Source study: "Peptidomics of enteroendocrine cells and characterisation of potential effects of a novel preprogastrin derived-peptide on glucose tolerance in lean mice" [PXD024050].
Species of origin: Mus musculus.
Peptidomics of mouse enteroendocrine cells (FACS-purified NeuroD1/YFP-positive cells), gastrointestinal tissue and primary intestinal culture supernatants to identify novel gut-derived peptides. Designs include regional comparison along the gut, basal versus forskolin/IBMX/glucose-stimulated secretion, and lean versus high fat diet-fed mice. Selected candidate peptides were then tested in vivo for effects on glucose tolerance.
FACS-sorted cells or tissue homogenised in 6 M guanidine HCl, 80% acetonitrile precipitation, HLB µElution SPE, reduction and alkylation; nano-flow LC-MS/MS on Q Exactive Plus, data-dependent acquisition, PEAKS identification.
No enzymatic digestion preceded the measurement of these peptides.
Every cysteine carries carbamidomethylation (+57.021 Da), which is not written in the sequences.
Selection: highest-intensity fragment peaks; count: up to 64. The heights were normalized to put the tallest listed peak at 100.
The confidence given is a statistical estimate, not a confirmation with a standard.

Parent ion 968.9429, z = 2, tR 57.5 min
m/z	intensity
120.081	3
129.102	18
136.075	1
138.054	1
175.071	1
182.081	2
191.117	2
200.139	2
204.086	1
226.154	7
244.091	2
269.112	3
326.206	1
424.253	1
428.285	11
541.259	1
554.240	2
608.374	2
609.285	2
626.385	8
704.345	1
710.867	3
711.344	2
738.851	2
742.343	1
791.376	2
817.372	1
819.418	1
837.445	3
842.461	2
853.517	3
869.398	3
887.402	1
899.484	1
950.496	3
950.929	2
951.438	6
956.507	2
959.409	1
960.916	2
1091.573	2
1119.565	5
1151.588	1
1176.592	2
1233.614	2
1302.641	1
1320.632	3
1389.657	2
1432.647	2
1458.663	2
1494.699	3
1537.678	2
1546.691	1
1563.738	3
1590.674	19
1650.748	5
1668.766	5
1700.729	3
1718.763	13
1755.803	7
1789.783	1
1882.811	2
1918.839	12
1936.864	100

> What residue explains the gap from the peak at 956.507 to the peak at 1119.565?
For a gap of 163.058, the match is tyrosine (Y), with residue mass 163.063.

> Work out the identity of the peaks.
- 182.081: y1+ +Y
- 269.112: y2+ +S
- 1590.674: y16+
- 1718.763: y17+ +K
- 1789.783: y18+ +A
- 842.461: b7+
- 899.484: b8+ +G
- 956.507: b9+ +G
- 1119.565: b10+ +Y
- 1176.592: b11+ +G
- 1233.614: b12+ +G
- 1320.632: b13+ +S
- 704.345: b14++ +S
- 1494.699: b15+ +S
- 791.376: b16++ +S
- 1668.766: b17+ +S
- 1755.803: b18+ +S
- 1700.729: y17-H2O+
- 1302.641: b13-H2O+
- 1389.657: b14-H2O+
- 738.851: b15-H2O++
- 1563.738: b16-H2O+
- 1650.748: b17-H2O+
- 869.398: b18-H2O++
- 191.117: a2+
- 1091.573: a10+
- 1936.864: parent+
- 120.081: imm(F)
- 136.075: imm(Y)

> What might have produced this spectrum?
FAKPRNQGGYGGSSSSSSY, near certain, 99%